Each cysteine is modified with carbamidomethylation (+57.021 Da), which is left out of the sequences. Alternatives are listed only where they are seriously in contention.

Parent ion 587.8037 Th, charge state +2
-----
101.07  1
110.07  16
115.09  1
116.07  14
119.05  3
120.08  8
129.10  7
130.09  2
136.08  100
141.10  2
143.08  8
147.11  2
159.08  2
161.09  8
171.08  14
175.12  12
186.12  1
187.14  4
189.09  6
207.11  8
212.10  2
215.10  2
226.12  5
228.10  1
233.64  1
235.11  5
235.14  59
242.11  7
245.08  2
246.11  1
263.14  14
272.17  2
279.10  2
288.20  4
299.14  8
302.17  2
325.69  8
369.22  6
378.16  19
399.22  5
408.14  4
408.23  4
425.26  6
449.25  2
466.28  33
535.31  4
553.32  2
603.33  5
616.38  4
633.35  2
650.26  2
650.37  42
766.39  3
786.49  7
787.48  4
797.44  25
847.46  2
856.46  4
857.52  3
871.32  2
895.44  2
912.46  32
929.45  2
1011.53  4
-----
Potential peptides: {"YVDFPQHLR": 0.99}
Theoretical neutral mass: 1173.5931 Da
Precursor mass error: -0.2 ppm
Cleavages seen: 8 of 8
Precursor neutral mass: 1173.593 Da
Order not fixed by the main ion series: none
Explained peaks: 175.12 = y1; 288.20 = y2; 425.26 = y3; 553.32 = y4; 650.37 = y5; 325.69 = y5 2+; 797.44 = y6; 399.22 = y6 2+; 912.46 = y7; 1011.53 = y8; 263.14 = b2; 378.16 = b3; 408.23 = y3-NH3; 535.31 = y4-H2O; 633.35 = y5-NH3; 895.44 = y7-NH3; 235.14 = a2; 215.10 = internal-VD; 226.12 = internal-PQ; 101.07 = imm Q; 110.07 = imm H; 120.08 = imm F; 136.08 = imm Y

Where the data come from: Material from Homo sapiens was analysed. The sample: run type: fraction series; strain: HCCLM3; material: cells; health: hepatocellular carcinoma; method: Q Exactive, data-dependent LC-MS/MS. Tandem mass spectra were obtained by HCD.